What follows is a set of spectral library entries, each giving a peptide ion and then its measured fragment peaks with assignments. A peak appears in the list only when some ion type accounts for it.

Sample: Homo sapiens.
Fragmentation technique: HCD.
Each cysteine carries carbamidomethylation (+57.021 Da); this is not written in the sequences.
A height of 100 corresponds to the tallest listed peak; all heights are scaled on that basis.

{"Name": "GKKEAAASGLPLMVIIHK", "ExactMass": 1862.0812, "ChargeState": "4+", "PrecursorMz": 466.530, "peak_list": [[110.072, 25, "immonium H"], [129.103, 44, "y1-H2O"], [130.087, 9, "y1-NH3"], [147.113, 17, "y1"], [183.150, 37, "internal-LP-CO"], [186.125, 8, "b2"], [198.088, 8, "internal-ASG-H2O"], [199.182, 73, "internal-II-CO"], [211.145, 29, "internal-LP"], [216.099, 22, "internal-ASG"], [227.177, 42, "internal-II"], [251.151, 29, "internal-IH"], [258.146, 9, "internal-KE"], [266.162, 43, "y2-H2O"], [284.173, 53, "y2"], [329.184, 10, "internal-KEA"], [364.237, 9, "internal-IIH"], [397.258, 36, "y3"], [457.261, 8, "b10++"], [463.305, 17, "internal-VIIH"], [510.342, 92, "y4"], [514.302, 8, "b5"], [585.338, 22, "b6"], [609.412, 100, "y5"], [656.376, 19, "b7"], [740.452, 79, "y6"], [853.532, 8, "y7"], [913.515, 19, "b10"], [950.588, 27, "y8"]]}
Estimated confidence: firm

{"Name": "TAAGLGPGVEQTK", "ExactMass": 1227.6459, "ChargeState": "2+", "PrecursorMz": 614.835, "peak_list": [[101.072, 7, "immonium Q"], [129.103, 11, "y1-H2O"], [145.098, 40, "a2"], [147.114, 14, "y1"], [155.083, 10, "b2-H2O"], [173.093, 53, "b2"], [230.116, 7, "internal-QT"], [242.152, 16, "internal-AGL"], [244.131, 13, "b3"], [254.153, 8, "internal-PGV"], [283.142, 10, "b4-H2O"], [301.153, 19, "b4"], [379.709, 15, "y7++"], [386.242, 16, "a5"], [396.228, 9, "b5-H2O"], [408.219, 12, "y8++"], [414.238, 10, "b5"], [453.252, 10, "b6-H2O"], [505.264, 16, "y4"], [661.357, 10, "y6"], [758.409, 61, "y7"], [815.430, 100, "y8"], [928.522, 17, "y9"], [985.536, 28, "y10"], [1056.572, 22, "y11"]]}
Estimated confidence: firm